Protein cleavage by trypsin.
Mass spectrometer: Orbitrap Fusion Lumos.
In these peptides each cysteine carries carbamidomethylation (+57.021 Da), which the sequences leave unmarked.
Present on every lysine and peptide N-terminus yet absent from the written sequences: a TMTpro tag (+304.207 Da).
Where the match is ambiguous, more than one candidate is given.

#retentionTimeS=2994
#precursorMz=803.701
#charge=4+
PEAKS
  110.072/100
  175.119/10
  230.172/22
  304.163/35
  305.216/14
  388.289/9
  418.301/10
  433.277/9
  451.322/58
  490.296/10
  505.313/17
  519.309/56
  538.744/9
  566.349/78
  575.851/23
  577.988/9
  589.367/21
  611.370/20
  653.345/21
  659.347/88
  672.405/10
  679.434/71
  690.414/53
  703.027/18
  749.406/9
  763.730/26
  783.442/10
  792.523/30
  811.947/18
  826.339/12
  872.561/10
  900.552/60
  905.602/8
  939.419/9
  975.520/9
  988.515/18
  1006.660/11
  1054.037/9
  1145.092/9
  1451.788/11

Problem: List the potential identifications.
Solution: QGVTPLHLASQEGHTDMVTLLLDK
ID confidence: 0.99
Not ruled out: none in contention

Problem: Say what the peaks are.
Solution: 451.322 y1 | 566.349 y2 | 679.434 y3 | 792.523 y4 | 905.602 y5 | 1006.660 y6 | 433.277 b1 | 490.296 b2 | 589.367 b3 | 690.414 b4 | 900.552 b6 | 519.309 b7^2+ | 575.851 b8^2+ | 611.370 b9^2+ | 783.442 b12^2+ | 811.947 b13^2+ | 988.515 b16^2+ | 659.347 b16^3+ | 1054.037 b17^2+ | 703.027 b17^3+ | 672.405 b4-H2O | 1145.092 b19-H2O^2+ | 872.561 a6 | 110.072 imm(H) | 305.216 intact tag

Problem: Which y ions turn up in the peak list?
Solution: y1, y2, y3, y4, y5 and y6.